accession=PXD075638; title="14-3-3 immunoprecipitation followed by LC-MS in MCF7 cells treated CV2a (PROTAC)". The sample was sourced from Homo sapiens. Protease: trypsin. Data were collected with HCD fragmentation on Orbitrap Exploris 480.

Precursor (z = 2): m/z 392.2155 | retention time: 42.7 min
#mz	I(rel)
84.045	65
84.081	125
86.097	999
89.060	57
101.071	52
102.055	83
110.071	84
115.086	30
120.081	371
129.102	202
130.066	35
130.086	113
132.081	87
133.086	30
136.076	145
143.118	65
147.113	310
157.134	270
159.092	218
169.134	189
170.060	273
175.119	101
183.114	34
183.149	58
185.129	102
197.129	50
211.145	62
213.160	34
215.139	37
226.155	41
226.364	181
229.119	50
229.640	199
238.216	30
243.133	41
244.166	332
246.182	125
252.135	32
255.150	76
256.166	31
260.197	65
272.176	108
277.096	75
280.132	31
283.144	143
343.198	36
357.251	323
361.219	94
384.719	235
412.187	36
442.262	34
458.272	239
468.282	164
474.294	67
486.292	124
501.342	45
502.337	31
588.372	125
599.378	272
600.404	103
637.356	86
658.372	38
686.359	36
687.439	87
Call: [Gln->pyro-Glu]-QSVELPK
Reliability: 80%
Competing matches: EPAELPK, 15%
The fragments do not clearly separate these candidates.
Neutral mass: 782.416 Da
Ions assigned for the leading candidate: {"84.045": "a1", "84.081": "immonium K-NH3", "86.097": "immonium L/I", "101.071": "immonium Q", "102.055": "immonium E", "129.102": "y1-H2O", "130.086": "y1-NH3", "147.113": "y1", "226.155": "y2-H2O", "244.166": "y2", "280.132": "b3-H2O", "357.251": "y3", "468.282": "y4-H2O", "486.292": "y4"}